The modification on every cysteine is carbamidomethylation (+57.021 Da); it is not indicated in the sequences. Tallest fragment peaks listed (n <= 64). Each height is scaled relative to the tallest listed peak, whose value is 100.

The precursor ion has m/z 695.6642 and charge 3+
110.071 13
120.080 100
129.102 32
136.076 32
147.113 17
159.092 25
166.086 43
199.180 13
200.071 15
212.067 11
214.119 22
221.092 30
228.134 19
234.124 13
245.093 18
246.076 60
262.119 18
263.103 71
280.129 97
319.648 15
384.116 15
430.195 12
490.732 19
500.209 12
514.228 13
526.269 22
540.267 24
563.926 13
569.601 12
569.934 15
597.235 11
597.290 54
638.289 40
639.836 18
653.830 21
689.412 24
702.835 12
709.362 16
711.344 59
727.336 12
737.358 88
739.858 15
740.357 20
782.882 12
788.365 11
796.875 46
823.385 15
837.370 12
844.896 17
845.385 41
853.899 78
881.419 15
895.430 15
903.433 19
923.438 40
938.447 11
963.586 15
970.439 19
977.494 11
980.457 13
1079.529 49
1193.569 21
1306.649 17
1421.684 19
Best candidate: ADKDAHVWGVNLDGNNVNF (prob. 99%)
Calculated mass: 2083.9712 Da | Precursor neutral mass: 2083.971 Da | Order not shown by the fragments: A1-D4, A5-H6
Identified fragments: 110.071 (imm(H)), 120.080 (imm(F)), 159.092 (imm(W)), 166.086 (y1), 214.119 (internal VN), 228.134 (internal NL), 262.119 (y2-H2O), 263.103 (y2-NH3), 280.129 (y2), 319.648 (b6(2+)), 430.195 (b4), 490.732 (b9(2+)), 540.267 (b10(2+)), 597.290 (b11(2+)), 638.289 (b6), 653.830 (b12(2+)), 702.835 (b13-NH3(2+)), 709.362 (a7), 711.344 (b13(2+)), 737.358 (b7), 739.858 (b14(2+)), 740.357 (b14(2+)+i), 788.365 (b15-NH3(2+)), 796.875 (b15(2+)), 844.896 (b16-H2O(2+)), 845.385 (b16-NH3(2+)), 853.899 (b16(2+)), 903.433 (b17(2+)), 923.438 (b8), 980.457 (b9), 1079.529 (b10), 1193.569 (b11), 1306.649 (b12), 1421.684 (b13)

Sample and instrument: Source species: Prevotella intermedia ATCC 25611 = DSM 20706. Cells lysed and fractionated; SDS-PAGE into 12 gel segments, in-gel trypsin digestion; Dionex UHPLC with Orbitrap Fusion Lumos, FAIMS, HCD/CID/ETD/EThcD. The sample: strain: ATCC 25611. Digestion protease: trypsin. The measurements were made on Orbitrap Fusion Lumos.